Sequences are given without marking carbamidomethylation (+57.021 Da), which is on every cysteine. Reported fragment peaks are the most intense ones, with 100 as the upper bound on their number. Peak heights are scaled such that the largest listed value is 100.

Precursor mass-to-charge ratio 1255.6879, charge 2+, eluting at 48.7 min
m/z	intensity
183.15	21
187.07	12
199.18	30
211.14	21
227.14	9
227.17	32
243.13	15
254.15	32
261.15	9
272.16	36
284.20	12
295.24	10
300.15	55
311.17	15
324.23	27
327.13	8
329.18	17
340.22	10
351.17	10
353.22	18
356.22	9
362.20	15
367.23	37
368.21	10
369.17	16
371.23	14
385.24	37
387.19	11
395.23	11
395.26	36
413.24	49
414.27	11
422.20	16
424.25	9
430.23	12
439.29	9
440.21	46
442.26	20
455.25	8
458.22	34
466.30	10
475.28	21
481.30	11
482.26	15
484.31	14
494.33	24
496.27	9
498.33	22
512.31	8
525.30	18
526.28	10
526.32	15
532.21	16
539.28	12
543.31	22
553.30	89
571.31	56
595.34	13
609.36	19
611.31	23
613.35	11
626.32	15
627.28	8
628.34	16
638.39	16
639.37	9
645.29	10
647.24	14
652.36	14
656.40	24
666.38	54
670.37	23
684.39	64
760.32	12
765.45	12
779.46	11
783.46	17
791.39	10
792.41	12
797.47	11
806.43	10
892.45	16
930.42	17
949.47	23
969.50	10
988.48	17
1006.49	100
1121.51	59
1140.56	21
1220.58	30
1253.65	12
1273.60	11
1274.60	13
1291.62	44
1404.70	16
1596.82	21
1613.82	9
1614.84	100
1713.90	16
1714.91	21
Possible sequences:
- LIEGLSAIVPIIAVDGGTYH[Oxidation]ITNK - 0.90
Mods: oxidation on H20 | Precursor mass error: -7.1 ppm | Share of listed intensity explained: 62% | Backbone bonds with an ion: 20 of 23 | From protein: Phosphate acetyltransferase (Fjoh_3529, A5FE25) | Residues: 301-324 | Observed mass: 2509.361 Da
Ions assigned: internal PI-CO at 183.15 | internal EG at 187.07 | a2 at 199.18 | internal PI at 211.14 | b2 at 227.17 | internal IE at 243.13 | internal LSA-H2O at 254.15 | y2 at 261.15 | internal LSA at 272.16 | internal AIV at 284.20 | internal IEG at 300.15 | internal ITN-H2O at 311.17 | internal PII at 324.23 | internal ITN at 329.18 | b3 at 356.22 | y3 at 362.20 | internal SAIV at 371.23 | a4 at 385.24 | internal EGLS at 387.19 | b4-H2O at 395.23 | internal PIIA at 395.26 | b4 at 413.24 | y4 at 475.28 | internal PIIAV at 494.33 | a5 at 498.33 | b5 at 526.32 | b6-H2O at 595.34 | internal PIIAVD at 609.36 | y5-NH3 at 611.31 | b6 at 613.35 | y5 at 628.34 | a7 at 656.40 | b7-H2O at 666.38 | b7 at 684.39 | b8-H2O at 779.46 | y6 at 791.39 | b8 at 797.47 | y7 at 892.45 | y8 at 949.47 | y9-H2O at 988.48 | y9 at 1006.49 | y10 at 1121.51 | y11 at 1220.58 | y12-H2O at 1273.60 | y12-NH3 at 1274.60 | y12 at 1291.62 | y13 at 1404.70 | y15-H2O at 1596.82 | y15 at 1614.84 | y16 at 1713.90 | y16 iso1 at 1714.91

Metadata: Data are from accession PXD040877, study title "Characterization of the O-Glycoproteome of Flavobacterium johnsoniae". Sample organism: Flavobacterium johnsoniae UW101. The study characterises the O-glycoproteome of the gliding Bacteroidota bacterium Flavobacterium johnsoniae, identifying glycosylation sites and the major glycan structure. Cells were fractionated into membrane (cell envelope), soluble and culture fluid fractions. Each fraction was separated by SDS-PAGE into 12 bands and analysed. Sample conditions: strain: UW101; material: soluble fraction; extract: SDS-PAGE gel bands, trypsin digest. Enzyme used for proteolysis: trypsin. Analysis was carried out on Orbitrap Fusion Lumos.